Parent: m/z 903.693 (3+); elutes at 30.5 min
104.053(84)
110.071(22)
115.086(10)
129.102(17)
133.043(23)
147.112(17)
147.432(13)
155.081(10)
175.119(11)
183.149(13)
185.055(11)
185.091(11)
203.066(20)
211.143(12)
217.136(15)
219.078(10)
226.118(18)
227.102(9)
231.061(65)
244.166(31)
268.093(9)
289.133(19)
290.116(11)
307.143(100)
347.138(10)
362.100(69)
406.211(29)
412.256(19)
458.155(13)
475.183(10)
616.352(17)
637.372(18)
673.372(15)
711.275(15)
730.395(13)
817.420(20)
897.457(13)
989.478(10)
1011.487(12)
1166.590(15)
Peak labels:
m/z 147.112: y1 +K
m/z 307.143: y2 +C(+57.02)
m/z 406.211: y3 +V
m/z 616.352: y5 +PL
m/z 673.372: y6 +G
m/z 730.395: y7 +G
m/z 817.420: y8 +S
m/z 989.478: y10 +GD
m/z 231.061: b2 +DD
m/z 362.100: b3 +M
m/z 475.183: b4 +L
m/z 129.102: y1-H2O
m/z 289.133: y2-H2O
m/z 290.116: y2-NH3
m/z 203.066: a2
m/z 155.081: internal GP
m/z 183.149: internal PL-CO
m/z 211.143: internal PL
m/z 104.053: imm(M)
m/z 110.071: imm(H)
m/z 133.043: imm(C(cam))
Best candidate: DDMLC(+57.02)AGSENHDSC(+57.02)QGDSGGPLVC(+57.02)K, 90%
Calculated mass: 2708.0571 Da
Bonds covered: 11 of 24

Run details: Conditions of this sample: run type: standard. Acquired with HCD fragmentation. These are synthetic peptides, not a digest.